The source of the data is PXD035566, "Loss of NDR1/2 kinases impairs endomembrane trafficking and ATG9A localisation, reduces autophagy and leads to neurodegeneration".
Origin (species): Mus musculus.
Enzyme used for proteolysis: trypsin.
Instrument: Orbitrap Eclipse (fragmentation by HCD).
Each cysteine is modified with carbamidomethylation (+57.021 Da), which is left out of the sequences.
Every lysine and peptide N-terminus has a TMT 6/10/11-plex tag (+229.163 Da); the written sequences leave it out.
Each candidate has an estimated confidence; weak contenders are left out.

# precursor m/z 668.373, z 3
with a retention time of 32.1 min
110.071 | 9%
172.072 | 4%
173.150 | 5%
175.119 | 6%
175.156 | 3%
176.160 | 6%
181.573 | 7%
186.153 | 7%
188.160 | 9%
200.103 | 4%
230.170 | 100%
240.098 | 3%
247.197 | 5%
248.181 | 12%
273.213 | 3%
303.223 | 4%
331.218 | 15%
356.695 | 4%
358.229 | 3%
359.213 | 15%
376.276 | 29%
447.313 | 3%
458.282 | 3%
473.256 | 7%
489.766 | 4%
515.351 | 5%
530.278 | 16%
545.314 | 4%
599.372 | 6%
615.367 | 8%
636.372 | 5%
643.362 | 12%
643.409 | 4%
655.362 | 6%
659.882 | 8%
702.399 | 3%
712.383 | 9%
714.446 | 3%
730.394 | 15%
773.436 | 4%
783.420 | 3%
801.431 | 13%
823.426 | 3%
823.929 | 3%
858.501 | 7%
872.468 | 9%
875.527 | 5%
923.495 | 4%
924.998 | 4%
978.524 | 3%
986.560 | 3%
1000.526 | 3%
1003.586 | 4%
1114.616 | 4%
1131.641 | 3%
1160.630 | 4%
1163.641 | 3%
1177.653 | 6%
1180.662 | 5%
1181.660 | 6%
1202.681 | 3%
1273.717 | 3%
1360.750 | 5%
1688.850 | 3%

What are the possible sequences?
ENGLSAAQQGSAQRK (99%)

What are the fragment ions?
int. NG (172.07) | int. AQ (200.10) | tag ion (230.17) | a1 (331.22) | b1 (359.21) | y1 (376.28) | b2 (473.26) | y2-NH3 (515.35) | b3 (530.28) | a4 (615.37) | b4 (643.36) | y3-NH3 (643.41) | a5 (702.40) | b5-H2O (712.38) | y4-NH3 (714.45) | b5 (730.39) | a6 (773.44) | b6-H2O (783.42) | b6 (801.43) | y6-NH3 (858.50) | b7 (872.47) | y6 (875.53) | y7-NH3 (986.56) | b8 (1000.53) | y7 (1003.59) | y8-NH3 (1114.62) | y8 (1131.64) | y9 (1202.68) | y10 (1273.72) | y11 (1360.75)

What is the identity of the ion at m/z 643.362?
The peak at m/z 643.362 is the ion b4, which here means the first 4 residues (ENGL), charge 1+.

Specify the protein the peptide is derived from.
Protein spire homolog 1 (Spire1, Q52KF3), residues 278 to 292.

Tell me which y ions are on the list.
y1, y6, y7, y8, y9, y10 and y11.